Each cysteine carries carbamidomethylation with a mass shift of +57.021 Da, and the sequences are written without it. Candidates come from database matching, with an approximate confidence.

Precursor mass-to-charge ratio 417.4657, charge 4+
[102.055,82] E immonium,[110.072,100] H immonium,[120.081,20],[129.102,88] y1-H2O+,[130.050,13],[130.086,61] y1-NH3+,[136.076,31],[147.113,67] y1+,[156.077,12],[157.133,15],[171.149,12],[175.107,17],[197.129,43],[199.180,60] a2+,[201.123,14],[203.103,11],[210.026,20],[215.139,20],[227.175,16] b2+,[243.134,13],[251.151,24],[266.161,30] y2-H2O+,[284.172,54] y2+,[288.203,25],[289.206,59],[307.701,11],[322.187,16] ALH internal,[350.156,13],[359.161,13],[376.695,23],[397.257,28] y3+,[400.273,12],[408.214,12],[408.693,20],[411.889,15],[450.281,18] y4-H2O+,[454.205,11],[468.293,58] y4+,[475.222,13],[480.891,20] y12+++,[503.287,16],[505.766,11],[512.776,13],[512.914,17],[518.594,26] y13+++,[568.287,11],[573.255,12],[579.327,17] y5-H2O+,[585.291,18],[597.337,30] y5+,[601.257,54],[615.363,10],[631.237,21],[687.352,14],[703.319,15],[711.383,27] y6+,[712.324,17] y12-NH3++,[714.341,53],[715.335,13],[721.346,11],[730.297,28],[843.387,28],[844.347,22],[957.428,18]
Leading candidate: ILEREGEENEALHK
Reliability: near certain, 99%
Calculated mass: 1665.8322 Da
Error: +0.9 ppm
Matched intensity: 48%
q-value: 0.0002
Source protein: Ubiquitin carboxyl-terminal hydrolase 48 (USP48, Q86UV5)
Protein positions: 697-710
Stretches of unproven order: E3-E8

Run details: Source organism: Homo sapiens. Sample details: material: brain; extract: sarkosyl-insoluble fraction; clinical group: Parkinson's disease; method: label-free LC-MS/MS, Q Exactive Plus. The protease here was trypsin. Fragment ions were generated by HCD.